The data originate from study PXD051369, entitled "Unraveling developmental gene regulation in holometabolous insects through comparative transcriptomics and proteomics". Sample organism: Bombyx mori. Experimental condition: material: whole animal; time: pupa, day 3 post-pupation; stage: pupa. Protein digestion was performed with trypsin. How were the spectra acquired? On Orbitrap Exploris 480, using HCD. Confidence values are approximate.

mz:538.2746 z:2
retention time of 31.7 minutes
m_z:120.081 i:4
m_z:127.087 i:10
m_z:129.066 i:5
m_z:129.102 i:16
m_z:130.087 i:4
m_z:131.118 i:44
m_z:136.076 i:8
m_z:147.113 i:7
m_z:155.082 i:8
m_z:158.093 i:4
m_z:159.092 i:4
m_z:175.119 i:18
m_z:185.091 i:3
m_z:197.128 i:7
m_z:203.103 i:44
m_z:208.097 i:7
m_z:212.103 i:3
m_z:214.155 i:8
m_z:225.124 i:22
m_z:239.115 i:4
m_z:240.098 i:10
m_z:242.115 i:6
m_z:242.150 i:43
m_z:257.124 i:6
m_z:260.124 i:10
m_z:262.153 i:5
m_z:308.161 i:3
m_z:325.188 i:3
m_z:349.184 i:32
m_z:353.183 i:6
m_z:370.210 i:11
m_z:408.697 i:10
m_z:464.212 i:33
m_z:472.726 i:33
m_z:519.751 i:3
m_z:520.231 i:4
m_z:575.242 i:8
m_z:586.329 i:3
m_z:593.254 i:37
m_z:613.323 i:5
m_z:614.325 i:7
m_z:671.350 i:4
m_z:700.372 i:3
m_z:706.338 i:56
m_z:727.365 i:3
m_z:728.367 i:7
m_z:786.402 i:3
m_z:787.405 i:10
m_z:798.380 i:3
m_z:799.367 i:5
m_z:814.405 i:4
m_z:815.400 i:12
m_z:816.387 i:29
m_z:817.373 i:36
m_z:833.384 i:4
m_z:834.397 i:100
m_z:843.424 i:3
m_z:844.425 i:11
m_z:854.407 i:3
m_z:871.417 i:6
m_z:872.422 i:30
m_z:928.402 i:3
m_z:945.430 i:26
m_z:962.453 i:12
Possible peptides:
1) IQQLEDSSR, probability 99%
Modifications: none; Chemical formula: C43H74N14O18; Bonds covered: 8 of 8; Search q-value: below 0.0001; Organism: Bombyx mori; Residues the ladder does not order: none
Explained peaks: 834.397: y7+; 706.338: y6+; 242.150: b2+; 593.254: y5+; 817.373: y7-NH3+; 464.212: y4+; 472.726: y8-H2O++; 349.184: y3+; 816.387: y7-H2O+; 945.430: y8-NH3+; 225.124: b2-NH3+; 175.119: y1+; 962.453: y8+; 370.210: b3+; 408.697: y7-H2O++; 214.155: a2+; 575.242: y5-H2O+; 353.183: b3-NH3+; 257.124: internal QQ; 262.153: y2+; 158.093: y1-NH3+; 727.365: b6+